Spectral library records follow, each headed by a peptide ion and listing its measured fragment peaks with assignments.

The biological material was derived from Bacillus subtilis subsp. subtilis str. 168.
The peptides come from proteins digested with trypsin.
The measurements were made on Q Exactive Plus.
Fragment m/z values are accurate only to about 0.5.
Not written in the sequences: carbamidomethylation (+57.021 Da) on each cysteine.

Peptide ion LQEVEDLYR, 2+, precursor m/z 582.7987
208.12	3	?
225.23	8	b2-NH3
242.17	17	b2
312.27	8	?
313.22	5	?
329.27	4	?
330.26	4	?
336.38	3	?
338.28	7	y2
371.13	10	b3
413.24	2	?
425.26	3	?
431.24	4	?
443.38	4	?
451.43	13	y3
452.38	3	?
470.39	6	b4
484.45	6	?
508.88	4	?
515.93	4	?
517.29	9	y8-H2O(2+)
518.40	5	?
526.38	7	y8(2+)
545.57	5	?
551.81	4	?
658.55	3	?
679.51	3	?
695.45	31	y5
696.18	7	?
697.36	2	?
793.54	4	?
794.55	31	y6
795.59	7	y6+i
905.67	12	y7-H2O
923.64	100	y7
924.68	23	y7+i
949.49	4	?
990.32	3	?
991.57	3	?
1034.83	4	?
Probability correct: 0.99

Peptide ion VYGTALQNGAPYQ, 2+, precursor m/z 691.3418
233.04	3	?
261.17	5	?
389.19	2	y3-H2O
407.25	54	y3
464.33	4	a5
473.94	3	?
478.31	6	y4
492.26	3	b5
525.79	3	?
535.25	5	y5
537.06	3	?
558.26	2	?
560.17	2	?
587.47	4	b6-H2O
592.10	2	?
605.27	13	b6
631.98	3	?
638.89	4	?
647.08	3	?
648.60	3	?
649.36	7	y6
651.07	3	?
655.61	2	?
659.83	3	?
715.47	2	b7-H2O
733.19	10	b7
760.35	3	y7-NH3
777.41	15	y7
847.39	8	b8
890.70	5	?
904.31	3	b9
940.45	4	?
957.53	19	b10-H2O
958.38	11	b10-H2O+i
975.38	100	b10
1072.43	3	b11
1217.75	4	b12-H2O
1218.44	3	b12-NH3
1235.37	14	b12
1236.22	2	b12+i
Probability correct: 0.99